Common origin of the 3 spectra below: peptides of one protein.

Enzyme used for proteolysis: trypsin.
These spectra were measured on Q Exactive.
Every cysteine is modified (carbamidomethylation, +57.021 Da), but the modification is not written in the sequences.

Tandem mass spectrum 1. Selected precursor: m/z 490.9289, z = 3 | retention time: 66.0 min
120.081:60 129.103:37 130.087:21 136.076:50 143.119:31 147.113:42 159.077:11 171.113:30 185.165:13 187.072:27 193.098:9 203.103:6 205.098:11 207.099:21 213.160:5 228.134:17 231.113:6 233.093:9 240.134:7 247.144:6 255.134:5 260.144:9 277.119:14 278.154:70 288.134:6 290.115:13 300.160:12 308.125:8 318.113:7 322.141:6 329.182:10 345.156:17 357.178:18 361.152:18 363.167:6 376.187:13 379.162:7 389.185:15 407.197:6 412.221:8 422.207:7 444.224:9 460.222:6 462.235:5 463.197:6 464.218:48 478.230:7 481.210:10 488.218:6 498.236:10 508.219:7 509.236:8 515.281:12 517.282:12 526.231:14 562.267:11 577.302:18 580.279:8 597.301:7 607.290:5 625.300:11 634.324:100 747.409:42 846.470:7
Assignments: 634.32 -> y6 | 278.15 -> y2 | 120.08 -> immonium F | 136.08 -> immonium Y | 464.22 -> y4 | 147.11 -> y1 | 747.41 -> y7 | 129.10 -> y1-H2O | 143.12 -> int(AV-CO) | 171.11 -> int(AV) | 187.07 -> int(GE) | 130.09 -> y1-NH3 | 577.30 -> y5 | 357.18 -> int(GLGE) | 228.13 -> int(GLG) | 389.19 -> y3-H2O | 526.23 -> b5 | 185.17 -> int(VL-CO) | 290.12 -> int(GYS-H2O) | 625.30 -> b6 | 159.08 -> int(SA) | 205.10 -> b2 | 498.24 -> a5 | 260.14 -> y2-H2O | 308.13 -> int(GYS) | 508.22 -> b5-H2O | 597.30 -> a6 | 379.16 -> int(GYSA) | 318.11 -> int(GEM) | 846.47 -> y8 | 322.14 -> int(YSA) | 407.20 -> y3 | 213.16 -> int(VL) | 607.29 -> b6-H2O
Hits:
#1 FGYSAVVLGLGEMK [very high, 99%]

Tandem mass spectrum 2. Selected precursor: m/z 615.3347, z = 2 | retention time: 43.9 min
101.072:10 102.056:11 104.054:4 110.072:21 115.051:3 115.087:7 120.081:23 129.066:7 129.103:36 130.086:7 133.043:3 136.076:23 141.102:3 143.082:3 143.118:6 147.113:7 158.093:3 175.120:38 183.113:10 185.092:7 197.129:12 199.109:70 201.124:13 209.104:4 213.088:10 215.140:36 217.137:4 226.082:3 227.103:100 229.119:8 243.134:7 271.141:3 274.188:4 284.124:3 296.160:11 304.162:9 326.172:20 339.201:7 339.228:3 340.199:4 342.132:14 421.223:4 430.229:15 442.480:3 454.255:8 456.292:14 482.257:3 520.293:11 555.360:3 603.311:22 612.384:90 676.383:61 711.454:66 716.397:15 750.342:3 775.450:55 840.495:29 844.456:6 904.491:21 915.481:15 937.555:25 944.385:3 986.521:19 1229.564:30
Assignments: 612.38 -> y6-CH4SO | 711.45 -> y7-CH4SO | 676.38 -> y6 | 775.45 -> y7 | 175.12 -> y1 | 840.50 -> y8-CH4SO | 937.56 -> y9-CH4SO | 904.49 -> y8 | 326.17 -> b3 | 456.29 -> y4-CH4SO | 342.13 -> int(DPE) | 201.12 -> a2 | 102.06 -> immonium E | 520.29 -> y4 | 229.12 -> b2 | 274.19 -> y2 | 104.05 -> immonium M | 421.22 -> y3 | 555.36 -> y5-CH4SO | 158.09 -> y1-NH3
Hits:
#1 IDPEVGVVM[Oxidation]VR [very high, 99%]

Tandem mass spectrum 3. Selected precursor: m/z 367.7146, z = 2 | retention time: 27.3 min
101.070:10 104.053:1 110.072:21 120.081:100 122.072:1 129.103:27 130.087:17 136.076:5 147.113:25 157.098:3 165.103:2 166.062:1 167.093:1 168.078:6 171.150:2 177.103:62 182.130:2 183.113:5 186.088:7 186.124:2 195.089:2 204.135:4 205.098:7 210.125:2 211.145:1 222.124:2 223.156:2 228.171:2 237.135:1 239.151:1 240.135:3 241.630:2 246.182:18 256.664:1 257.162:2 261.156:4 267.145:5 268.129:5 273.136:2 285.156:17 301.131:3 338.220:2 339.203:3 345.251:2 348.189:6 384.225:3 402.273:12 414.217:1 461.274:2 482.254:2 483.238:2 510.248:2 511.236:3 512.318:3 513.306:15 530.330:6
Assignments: 120.08 -> immonium F | 177.10 -> a2 | 129.10 -> y1-H2O | 147.11 -> y1 | 246.18 -> y2 | 285.16 -> int(QGV) | 130.09 -> y1-NH3 | 513.31 -> y5-NH3 | 402.27 -> y4 | 101.07 -> immonium Q | 205.10 -> b2 | 186.09 -> int(QG) | 530.33 -> y5 | 157.10 -> int(GV) | 339.20 -> y6++ | 384.23 -> int(QGVV) | 228.17 -> y2-H2O | 345.25 -> y3
Hits:
#1 GFQGVVK [very high, 99%]

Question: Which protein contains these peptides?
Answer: Large ribosomal subunit protein uL3 (rplC, A0A0B7H2S9, Treponema phagedenis).

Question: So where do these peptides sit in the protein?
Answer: FGYSAVVLGLGEMK (43-56), GFQGVVK (114-120), IDPEVGVVMVR (176-186).

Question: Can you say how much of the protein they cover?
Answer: The protein has 207 residues and they cover 32 of them (15%).